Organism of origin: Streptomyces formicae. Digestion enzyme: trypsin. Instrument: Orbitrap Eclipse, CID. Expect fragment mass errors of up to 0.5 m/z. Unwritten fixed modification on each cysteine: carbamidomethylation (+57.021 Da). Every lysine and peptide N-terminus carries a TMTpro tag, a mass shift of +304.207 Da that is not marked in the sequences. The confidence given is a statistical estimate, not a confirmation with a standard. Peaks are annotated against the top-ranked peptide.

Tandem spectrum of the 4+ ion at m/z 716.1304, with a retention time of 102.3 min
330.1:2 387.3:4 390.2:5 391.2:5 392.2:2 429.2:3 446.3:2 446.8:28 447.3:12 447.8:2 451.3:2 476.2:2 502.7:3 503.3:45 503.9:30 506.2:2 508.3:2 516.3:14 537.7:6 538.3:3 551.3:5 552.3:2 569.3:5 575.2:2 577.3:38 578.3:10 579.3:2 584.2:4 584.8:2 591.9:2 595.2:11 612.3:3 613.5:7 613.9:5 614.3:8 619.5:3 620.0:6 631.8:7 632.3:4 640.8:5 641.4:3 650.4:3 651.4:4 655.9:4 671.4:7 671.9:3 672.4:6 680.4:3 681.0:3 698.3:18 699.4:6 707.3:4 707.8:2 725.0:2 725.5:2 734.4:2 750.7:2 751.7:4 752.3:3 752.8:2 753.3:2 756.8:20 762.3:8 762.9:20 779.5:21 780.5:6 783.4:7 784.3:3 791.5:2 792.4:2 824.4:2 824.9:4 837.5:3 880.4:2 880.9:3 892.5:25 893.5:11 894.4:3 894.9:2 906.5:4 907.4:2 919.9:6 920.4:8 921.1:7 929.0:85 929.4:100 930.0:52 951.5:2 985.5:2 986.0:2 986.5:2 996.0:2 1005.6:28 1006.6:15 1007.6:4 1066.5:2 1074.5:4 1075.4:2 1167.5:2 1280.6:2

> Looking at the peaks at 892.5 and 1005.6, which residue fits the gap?
The residue matching the gap of 113.1 is leucine or isoleucine (L/I), residue mass 113.1.

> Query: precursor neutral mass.
2860.492 Da. Working: subtract the proton mass 1.00728 from the m/z, then multiply by 4.

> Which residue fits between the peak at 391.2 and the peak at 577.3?
The spacing comes out at 186.1. That corresponds to tryptophan (W), residue mass 186.1.

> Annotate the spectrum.
- y3, 391.2
- y4, 577.3
- y6, 791.5
- y7, 906.5
- y9, 1074.5
- y10++, 595.2
- y16++, 880.4
- y17++, 929.4
- y18++, 985.5
- b2, 551.3
- b3, 650.4
- b4, 779.5
- b5, 892.5
- b5++, 446.8
- b6, 1005.6
- b6++, 503.3
- y11-H2O++, 614.3
- y3 iso1, 392.2
- b2 iso1, 552.3
- y4 iso1, 578.3
- b4 iso1, 780.5
- b5 iso1, 893.5
- y7 iso1, 907.4
- b6 iso1, 1006.6
- y9 iso1, 1075.4

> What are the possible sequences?
FVVELIPGTVEQGNPADTLWTDR
Estimated confidence: 0.99
Alternatives: none close

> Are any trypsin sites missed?
It has none.

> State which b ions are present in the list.
b2, b3, b4, b5 and b6.

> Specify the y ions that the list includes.
y3, y4, y6, y7, y9, y10, y16, y17 and y18.

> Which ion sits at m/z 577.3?
At m/z 577.3 the ion is y4, which denotes the last 4 residues (WTDR), charge 1+.